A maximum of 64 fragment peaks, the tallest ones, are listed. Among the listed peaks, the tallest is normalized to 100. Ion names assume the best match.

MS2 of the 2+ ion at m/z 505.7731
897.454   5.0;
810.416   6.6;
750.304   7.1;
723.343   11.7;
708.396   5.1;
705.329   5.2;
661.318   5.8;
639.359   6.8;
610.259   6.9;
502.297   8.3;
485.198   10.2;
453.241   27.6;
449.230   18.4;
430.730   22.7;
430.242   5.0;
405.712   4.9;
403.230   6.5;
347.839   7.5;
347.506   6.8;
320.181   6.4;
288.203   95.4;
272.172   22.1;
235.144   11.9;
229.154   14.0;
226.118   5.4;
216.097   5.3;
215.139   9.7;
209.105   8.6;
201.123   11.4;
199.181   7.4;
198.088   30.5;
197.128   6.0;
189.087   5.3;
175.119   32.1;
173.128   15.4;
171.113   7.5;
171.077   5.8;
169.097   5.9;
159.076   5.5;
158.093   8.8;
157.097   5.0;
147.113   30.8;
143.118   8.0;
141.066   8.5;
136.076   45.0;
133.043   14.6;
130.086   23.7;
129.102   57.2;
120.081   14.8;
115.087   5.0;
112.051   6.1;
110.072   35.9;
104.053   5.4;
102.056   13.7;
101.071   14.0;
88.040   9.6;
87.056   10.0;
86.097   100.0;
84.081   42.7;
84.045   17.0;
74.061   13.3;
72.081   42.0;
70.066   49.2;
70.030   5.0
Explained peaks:
175.119 → y1
288.203 → y2
403.230 → y3
502.297 → y4
639.359 → y5
320.181 → y5 2+
810.416 → y7
405.712 → y7 2+
897.454 → y8
449.230 → y8 2+
201.123 → b2
723.343 → b7
158.093 → y1-NH3
705.329 → b7-H2O
173.128 → a2
72.081 → immonium V
86.097 → immonium L/I
87.056 → immonium N
88.040 → immonium D
110.072 → immonium H
Assignment: LSGNHVDIR
Chance of being right: 0.99
Other possibilities: none found
PTMs: none
Theoretical neutral mass: 1009.5305 Da
Mass error: +1.1 ppm
Backbone bonds with an ion: 7 of 8
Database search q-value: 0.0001
Organism: Giardia intestinalis

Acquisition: Derived from Giardia lamblia ATCC 50803. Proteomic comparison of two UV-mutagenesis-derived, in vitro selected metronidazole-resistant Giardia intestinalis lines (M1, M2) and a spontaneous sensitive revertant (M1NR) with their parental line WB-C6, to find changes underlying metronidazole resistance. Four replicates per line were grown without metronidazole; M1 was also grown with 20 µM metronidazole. Trophozoites grown to 80% confluence in TYI-S-33, PBS-washed pellets lysed in octyl glucopyranoside/6 M urea, reduced, alkylated, on-filter trypsin digest; label-free 150 min C18 reversed-phase gradient on Q Exactive Plus Orbitrap. Experimental condition: material: trophozoite cells; medium: TYI-S-33; strain: WB-C6; genotype: parental, metronidazole sensitive. Protease used: trypsin. MS instrument: Q Exactive Plus | fragmentation: HCD.